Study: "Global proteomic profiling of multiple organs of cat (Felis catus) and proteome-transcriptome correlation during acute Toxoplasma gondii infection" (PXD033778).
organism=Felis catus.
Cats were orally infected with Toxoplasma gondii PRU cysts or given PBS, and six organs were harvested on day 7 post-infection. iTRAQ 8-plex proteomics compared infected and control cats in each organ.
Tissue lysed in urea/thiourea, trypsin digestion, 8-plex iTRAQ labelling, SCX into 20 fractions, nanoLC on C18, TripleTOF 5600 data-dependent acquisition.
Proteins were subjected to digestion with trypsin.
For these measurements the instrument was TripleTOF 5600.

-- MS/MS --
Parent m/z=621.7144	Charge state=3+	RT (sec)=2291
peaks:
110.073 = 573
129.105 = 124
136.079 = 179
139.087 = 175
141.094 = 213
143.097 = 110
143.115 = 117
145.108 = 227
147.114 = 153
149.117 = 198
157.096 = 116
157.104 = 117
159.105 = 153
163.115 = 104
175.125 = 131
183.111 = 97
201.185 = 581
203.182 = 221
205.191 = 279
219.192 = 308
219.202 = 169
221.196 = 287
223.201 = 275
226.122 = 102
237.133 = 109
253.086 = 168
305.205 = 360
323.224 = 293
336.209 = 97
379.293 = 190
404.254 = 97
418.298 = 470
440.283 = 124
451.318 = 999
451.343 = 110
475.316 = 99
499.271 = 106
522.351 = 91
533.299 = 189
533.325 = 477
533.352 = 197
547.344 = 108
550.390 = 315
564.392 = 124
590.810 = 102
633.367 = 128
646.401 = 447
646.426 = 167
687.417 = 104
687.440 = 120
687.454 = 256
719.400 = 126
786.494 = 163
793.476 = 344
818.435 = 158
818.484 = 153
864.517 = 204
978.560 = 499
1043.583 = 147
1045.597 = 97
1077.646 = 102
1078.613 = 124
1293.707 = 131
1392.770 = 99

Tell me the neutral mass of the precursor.
By the relation M = (m/z − 1.00728) × 3, M is 1862.121 Da.

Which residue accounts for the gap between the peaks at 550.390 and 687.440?
With a residue mass of 137.059, histidine (H) matches the gap of 137.050.

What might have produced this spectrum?
#1 [iTRAQ8plex]-LDLFANVVHVK[iTRAQ8plex] 99%

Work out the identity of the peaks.
110.073,immonium H
418.298,b1
451.318,y1
533.325,b2
533.352,y2-NH3
550.390,y2
646.401,b3
687.440,y3
793.476,b4
864.517,b5
978.560,b6
1077.646,b7